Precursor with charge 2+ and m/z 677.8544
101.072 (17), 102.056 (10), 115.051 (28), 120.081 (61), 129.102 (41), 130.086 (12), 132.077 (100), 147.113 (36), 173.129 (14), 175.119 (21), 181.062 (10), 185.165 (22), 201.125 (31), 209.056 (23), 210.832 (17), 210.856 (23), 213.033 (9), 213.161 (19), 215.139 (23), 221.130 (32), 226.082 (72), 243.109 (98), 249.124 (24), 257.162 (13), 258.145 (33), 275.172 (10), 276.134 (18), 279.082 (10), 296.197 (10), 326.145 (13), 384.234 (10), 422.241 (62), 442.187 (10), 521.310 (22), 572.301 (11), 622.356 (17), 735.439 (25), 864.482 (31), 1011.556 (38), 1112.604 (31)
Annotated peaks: 147.113 (y1 +K), 275.172 (y2 +Q), 422.241 (y3 +F), 521.310 (y4 +V), 622.356 (y5 +T), 735.439 (y6 +L), 864.482 (y7 +E), 1011.556 (y8 +F), 1112.604 (y9 +T), 243.109 (b2 +NQ), 129.102 (y1-H2O), 130.086 (y1-NH3), 257.162 (y2-H2O), 258.145 (y2-NH3), 226.082 (b2-NH3), 326.145 (b3-H2O), 173.129 (int(TV-CO)), 201.125 (int(TV)), 215.139 (int(LT)), 221.130 (int(TF-CO)), 249.124 (int(TF)), 276.134 (int(FQ)), 101.072 (Q immonium), 102.056 (E immonium), 120.081 (F immonium)
Top candidate: NQTFELTVFQK (prob. 0.99)
Molecular formula: C62H95N15O19
Bond coverage: 9 of 10
From protein: Uncharacterized protein YkuJ (ykuJ, O34588)
Precursor neutral mass: 1353.694 Da
Order not fixed by the main ion series: N1-Q2

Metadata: organism=Bacillus subtilis subsp. subtilis str. 168. Peptides were produced with trypsin as the protease. MS used: Q Exactive.